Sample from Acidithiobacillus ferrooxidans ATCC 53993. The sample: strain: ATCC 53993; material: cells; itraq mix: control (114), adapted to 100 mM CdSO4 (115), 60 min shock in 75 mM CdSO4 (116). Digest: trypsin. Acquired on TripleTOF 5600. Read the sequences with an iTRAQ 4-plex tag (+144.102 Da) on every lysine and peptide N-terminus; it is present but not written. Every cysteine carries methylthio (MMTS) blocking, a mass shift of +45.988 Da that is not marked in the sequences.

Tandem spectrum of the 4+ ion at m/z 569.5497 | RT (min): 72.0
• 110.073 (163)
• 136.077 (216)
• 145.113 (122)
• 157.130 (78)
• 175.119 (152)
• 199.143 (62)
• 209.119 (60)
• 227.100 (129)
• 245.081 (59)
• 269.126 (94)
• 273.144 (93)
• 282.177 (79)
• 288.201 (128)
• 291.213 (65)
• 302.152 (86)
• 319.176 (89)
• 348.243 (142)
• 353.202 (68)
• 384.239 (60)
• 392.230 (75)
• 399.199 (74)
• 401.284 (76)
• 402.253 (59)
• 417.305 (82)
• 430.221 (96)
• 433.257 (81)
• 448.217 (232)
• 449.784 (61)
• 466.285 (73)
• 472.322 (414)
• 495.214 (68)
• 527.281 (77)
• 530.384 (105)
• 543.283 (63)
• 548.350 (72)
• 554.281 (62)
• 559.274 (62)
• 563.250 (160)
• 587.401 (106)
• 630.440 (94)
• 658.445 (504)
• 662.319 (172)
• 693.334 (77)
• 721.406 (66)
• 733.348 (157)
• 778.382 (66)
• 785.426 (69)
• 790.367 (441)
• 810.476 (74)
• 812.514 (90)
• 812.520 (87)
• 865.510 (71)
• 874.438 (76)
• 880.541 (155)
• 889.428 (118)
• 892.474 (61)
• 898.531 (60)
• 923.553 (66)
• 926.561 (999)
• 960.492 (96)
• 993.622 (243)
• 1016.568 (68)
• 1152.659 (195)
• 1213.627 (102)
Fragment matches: 175.12 (y1 +R) | 319.18 (y3 +SG) | 448.22 (y4 +E) | 563.25 (y5 +D) | 662.32 (y6 +V) | 733.35 (y7 +A) | 790.37 (y8 +G) | 889.43 (y9 +V) | 960.49 (y10 +A) | 417.31 (b1 +K) | 530.38 (b2 +I) | 587.40 (b3 +G) | 658.45 (b4 +A) | 812.52 (b6 +PG) | 926.56 (b7 +N) | 1152.66 (b9 +PE) | 227.10 (int(PE)) | 269.13 (int(PGN)) | 136.08 (imm. Y)
Interpretation: KIGAPGNPEYAVGAVDESGR (confident)
PTMs: only the fixed ones; Chemical formula: C93[13C]6H159N27[15N]2O32; Calculated monoisotopic mass: 2274.1848 Da; Bonds covered: 16 of 19; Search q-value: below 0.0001; Precursor neutral mass: 2274.170 Da; Residues whose order the peaks leave open: P5-G6, P8-E9, S18-G19